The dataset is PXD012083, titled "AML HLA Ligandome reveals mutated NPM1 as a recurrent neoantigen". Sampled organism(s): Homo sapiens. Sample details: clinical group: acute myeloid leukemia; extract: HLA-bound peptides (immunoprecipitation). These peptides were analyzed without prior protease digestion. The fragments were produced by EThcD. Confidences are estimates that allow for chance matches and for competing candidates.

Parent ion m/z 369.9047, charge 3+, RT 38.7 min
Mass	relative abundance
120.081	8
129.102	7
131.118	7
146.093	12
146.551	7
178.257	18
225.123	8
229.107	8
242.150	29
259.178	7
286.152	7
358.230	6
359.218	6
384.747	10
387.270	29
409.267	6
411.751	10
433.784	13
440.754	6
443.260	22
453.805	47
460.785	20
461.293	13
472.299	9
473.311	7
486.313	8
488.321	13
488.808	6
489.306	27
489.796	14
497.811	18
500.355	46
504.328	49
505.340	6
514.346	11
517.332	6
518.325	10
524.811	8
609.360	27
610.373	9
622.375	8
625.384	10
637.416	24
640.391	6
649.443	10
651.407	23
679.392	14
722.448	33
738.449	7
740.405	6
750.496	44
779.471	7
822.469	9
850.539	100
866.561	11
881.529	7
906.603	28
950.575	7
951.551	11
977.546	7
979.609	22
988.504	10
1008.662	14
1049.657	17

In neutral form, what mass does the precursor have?
1106.692 Da, the result of (m/z minus 1.00728) times 3.

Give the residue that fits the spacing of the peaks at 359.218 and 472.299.
It works out to 113.081, which fits leucine or isoleucine (L/I) (residue mass 113.084).

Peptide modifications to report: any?
None to report.

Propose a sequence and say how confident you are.
1. IQKLHIRTV, 99%

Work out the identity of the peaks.
- z7, 850.54
- c8(2+), 504.33
- c7(2+), 453.81
- c4, 500.36
- c6, 750.50
- z6, 722.45
- c3, 387.27
- b2, 242.15
- c7, 906.60
- z5, 609.36
- y8-NH3(2+), 489.31
- c5, 637.42
- z8+H, 979.61
- y8(2+), 497.81
- z8(2+), 489.80
- y4, 488.32
- y7(2+), 433.78
- y7, 866.56
- y5, 625.38
- z4, 472.30
- b2-NH3, 225.12
- c2, 259.18
- c1, 131.12
- z4+H, 473.31
- y6, 738.45
- b6-H2O(2+), 358.23
- y8-H2O(2+), 488.81
- z3, 359.22

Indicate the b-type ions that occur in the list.
b2.

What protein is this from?
DNA damage-binding protein 1 (DDB1, Q16531), residues 707 to 715.

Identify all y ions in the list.
y4, y5, y6, y7 and y8.